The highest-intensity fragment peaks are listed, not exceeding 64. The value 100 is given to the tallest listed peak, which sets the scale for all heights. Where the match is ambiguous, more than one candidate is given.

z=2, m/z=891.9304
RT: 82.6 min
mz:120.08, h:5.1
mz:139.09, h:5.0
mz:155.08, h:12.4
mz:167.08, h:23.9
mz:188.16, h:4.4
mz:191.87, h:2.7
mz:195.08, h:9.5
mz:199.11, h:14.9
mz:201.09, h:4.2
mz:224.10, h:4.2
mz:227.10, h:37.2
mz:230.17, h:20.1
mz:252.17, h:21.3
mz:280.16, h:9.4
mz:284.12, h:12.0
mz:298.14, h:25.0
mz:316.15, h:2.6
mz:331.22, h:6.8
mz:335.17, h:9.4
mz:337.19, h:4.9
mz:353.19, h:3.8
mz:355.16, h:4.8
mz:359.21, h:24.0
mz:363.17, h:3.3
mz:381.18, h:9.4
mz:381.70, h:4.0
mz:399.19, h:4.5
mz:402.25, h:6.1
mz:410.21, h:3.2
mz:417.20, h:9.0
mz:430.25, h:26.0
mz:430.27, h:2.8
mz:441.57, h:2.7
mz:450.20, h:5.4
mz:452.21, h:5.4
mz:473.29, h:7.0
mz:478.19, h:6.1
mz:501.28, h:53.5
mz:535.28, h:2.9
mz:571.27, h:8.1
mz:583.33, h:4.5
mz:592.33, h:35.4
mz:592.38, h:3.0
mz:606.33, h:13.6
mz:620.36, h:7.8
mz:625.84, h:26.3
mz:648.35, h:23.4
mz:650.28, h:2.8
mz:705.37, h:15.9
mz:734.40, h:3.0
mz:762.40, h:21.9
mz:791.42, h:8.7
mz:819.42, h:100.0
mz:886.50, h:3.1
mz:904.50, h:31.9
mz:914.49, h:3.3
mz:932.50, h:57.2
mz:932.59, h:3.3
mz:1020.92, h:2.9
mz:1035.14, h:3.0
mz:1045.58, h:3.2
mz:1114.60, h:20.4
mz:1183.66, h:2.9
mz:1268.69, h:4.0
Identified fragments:
mz,ion
417.20,y4
571.27,y6
359.21,b1
430.25,b2
501.28,b3
648.35,b4
705.37,b5
762.40,b6
819.42,b7
932.50,b8
1045.58,b9
399.19,y4-H2O
914.49,b8-H2O
1114.60,b10-H3PO4
331.22,a1
402.25,a2
473.29,a3
620.36,a4
734.40,a6
791.42,a7
904.50,a8
155.08,internal PG
199.11,internal PE-CO
201.09,internal EA
227.10,internal PE
284.12,internal GPE
298.14,internal PEA
355.16,internal GPEA
381.18,internal PGPE
452.21,internal PGPEA
120.08,imm(F)
230.17,cleaved tag
Putative peptide: [TMT6plex]-EAAFGGGLLS[Phospho]PGPEAT
Match probability: 99%
Modifications: a TMT 6/10/11-plex tag on the N-terminus and phosphorylation on S10
Calculated monoisotopic mass: 1781.8440 Da
Explained intensity: 71%
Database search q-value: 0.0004
Protein match: Transcription factor RelB (RELB, Q01201)
Location: 564-579
Species: Homo sapiens
Order taken from the database: P11-G12, P13-T16

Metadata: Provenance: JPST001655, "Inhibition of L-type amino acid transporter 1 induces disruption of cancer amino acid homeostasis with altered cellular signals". Organism of origin: Homo sapiens. Experimental condition: material: biliary tract cancer cells; strain: KKU-055; time: 30 min; extract: Fe(III)-IMAC phosphopeptide enrichment. Proteins were digested with trypsin. Note that the instrument was Q Exactive.